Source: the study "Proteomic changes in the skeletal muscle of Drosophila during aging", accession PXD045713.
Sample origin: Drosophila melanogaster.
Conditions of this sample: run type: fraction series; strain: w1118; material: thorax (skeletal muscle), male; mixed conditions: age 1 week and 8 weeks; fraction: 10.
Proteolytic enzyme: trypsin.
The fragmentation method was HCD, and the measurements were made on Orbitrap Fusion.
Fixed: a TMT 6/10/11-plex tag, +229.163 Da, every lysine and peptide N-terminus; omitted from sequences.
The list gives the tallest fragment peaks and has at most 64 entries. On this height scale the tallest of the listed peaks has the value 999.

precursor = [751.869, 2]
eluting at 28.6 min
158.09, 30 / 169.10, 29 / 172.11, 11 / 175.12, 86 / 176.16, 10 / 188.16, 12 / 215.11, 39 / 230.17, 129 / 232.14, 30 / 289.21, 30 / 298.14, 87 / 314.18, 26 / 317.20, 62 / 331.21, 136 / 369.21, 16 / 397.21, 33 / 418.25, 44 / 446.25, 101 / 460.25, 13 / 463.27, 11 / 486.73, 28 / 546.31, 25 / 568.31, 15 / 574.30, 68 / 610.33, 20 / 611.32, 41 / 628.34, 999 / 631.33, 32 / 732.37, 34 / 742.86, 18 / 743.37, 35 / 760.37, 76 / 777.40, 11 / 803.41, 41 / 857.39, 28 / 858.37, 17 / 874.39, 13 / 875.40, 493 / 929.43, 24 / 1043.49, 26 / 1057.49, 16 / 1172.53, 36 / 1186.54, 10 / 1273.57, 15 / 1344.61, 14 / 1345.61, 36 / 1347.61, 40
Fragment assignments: 175.12 = y1+ +R, 232.14 = y2+ +G, 331.21 = y3+ +V, 460.25 = y4+ +E, 628.34 = y6+ +PA, 743.37 = y7+ +D, 929.43 = y9+ +GE, 1057.49 = y10+ +Q, 1186.54 = y11+ +E, 317.20 = b1+ +S, 446.25 = b2+ +E, 574.30 = b3+ +Q, 631.33 = b4+ +G, 760.37 = b5+ +E, 875.40 = b6+ +D, 1043.49 = b8+ +PA, 1172.53 = b9+ +E, 158.09 = y1-NH3+, 215.11 = y2-NH3+, 314.18 = y3-NH3+, 610.33 = y6-H2O+, 611.32 = y6-NH3+, 857.39 = b6-H2O+, 858.37 = b6-NH3+, 289.21 = a1+, 418.25 = a2+, 546.31 = a3+, 732.37 = a5+, 742.86 = precursor-H2O++, 169.10 = internal PA, 298.14 = internal PAE, 397.21 = internal PAEV, 230.17 = whole tag
Best hit: SEQGEDPAEVGR
Match confidence: 0.99
Close rivals: none
Molecular formula: C58[13C]4H100N17[15N]O25 | Share of listed intensity explained: 91% | Precursor neutral mass: 1501.723 Da | Residues the ladder does not order: P7-A8